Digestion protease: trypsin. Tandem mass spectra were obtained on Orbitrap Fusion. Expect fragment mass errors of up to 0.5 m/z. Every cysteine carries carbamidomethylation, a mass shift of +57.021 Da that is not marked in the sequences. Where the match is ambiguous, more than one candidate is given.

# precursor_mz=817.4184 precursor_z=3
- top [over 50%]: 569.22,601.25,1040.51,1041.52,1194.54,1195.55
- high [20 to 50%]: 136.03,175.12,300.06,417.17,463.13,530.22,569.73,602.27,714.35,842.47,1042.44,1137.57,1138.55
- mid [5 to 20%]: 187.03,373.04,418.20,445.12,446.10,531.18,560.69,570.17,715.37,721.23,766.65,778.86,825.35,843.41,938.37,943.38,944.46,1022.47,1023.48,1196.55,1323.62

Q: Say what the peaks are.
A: 175.12 y1 +R, 417.17 y3 +LE, 530.22 y4 +I, 601.25 y5 +A, 714.35 y6 +I, 842.47 y7 +Q, 943.38 y8 +T, 1040.51 y9 +P, 1137.57 y10 +P, 569.22 y10++, 1194.54 y11 +G, 938.37 y16++, 187.03 b2 +EG, 300.06 b3 +I, 463.13 b4 +Y, 825.35 y7-NH3, 1022.47 y9-H2O, 445.12 b4-H2O, 560.69 y10-NH3++ or y10-H2O++, 136.03 imm. Y, 418.20 y3 iso1, 531.18 y4 iso1, 602.27 y5 iso1, 715.37 y6 iso1, 843.41 y7 iso1, 1041.52 y9 iso1, 1195.55 y11 iso1

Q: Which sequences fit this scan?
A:
* EGIYIQM(+15.99)NYQGPPTQIAILER [almost certain, 99%]

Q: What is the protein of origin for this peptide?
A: Small ribosomal subunit protein bS6 (rpsF, Q10XV0), residues 59 to 79.